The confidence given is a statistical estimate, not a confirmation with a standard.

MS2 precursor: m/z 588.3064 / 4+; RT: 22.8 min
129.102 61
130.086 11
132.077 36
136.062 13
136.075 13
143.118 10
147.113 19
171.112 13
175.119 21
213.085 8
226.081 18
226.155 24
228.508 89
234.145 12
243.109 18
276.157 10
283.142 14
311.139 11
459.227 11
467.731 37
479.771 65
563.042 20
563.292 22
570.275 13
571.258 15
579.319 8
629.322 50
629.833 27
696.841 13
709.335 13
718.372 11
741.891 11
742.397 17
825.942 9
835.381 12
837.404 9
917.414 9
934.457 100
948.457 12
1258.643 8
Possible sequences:
1) TPDGNKSPAPKPSDLRPGDVSSK | 0.90
Modified residues: none; Molecular formula: C99H164N30O36; Calculated monoisotopic mass: 2349.1925 Da; Intensity explained: 37%; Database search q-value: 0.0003; Source protein: Caldesmon (CALD1, Q05682); Organism: Homo sapiens; Neutral mass: 2349.196 Da
Assignments: 479.771 = y9++ | 129.102 = y1-H2O | 629.322 = y12++ | 563.292 = y22++++ isotope | 563.042 = y22++++ | 147.113 = y1 | 742.397 = y14++ isotope | 171.112 = a2 | 696.841 = b14++ | 234.145 = y2 | 948.457 = b10-NH3 | 130.086 = y1-NH3 | 741.891 = y14++ | 825.942 = y16++

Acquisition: Organism: Homo sapiens. Recorded for this sample: strain: A549; material: cells. enzyme=trypsin. Instrument: Orbitrap Exploris 480, HCD.